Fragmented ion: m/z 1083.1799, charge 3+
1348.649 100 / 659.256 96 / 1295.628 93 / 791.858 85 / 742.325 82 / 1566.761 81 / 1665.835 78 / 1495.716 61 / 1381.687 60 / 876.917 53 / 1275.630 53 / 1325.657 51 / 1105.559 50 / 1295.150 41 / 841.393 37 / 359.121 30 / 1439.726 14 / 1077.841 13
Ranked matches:
1. NDEKGDPFINESHVVAFGWGTAEQLVEMK - 0.90
PTMs: none
Intensity explained: 74%
Backbone bonds with an ion: 8 of 28
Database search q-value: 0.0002
Organism: Pseudomonas putida
Measured neutral mass: 3246.518 Da
What each peak is: b3 = 359.121 | b6 = 659.256 | b13^2 = 742.325 | b14^2 = 791.858 | b15^2 = 841.393 | b16^2 = 876.917 | y10 = 1105.559 | y23^2 = 1295.150 | y12 = 1348.649 | y13 = 1495.716 | y14 = 1566.761 | y15 = 1665.835

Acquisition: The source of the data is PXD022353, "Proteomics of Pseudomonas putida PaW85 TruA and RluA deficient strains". Taxon: Pseudomonas putida KT2440. Experimental condition: strain: PaW85 (KT2440 isogenic); material: whole cells; genotype: wild type; medium: M9 glucose + casamino acids; time: mid-log phase. Protein cleavage by trypsin. These spectra were measured on LTQ Orbitrap XL.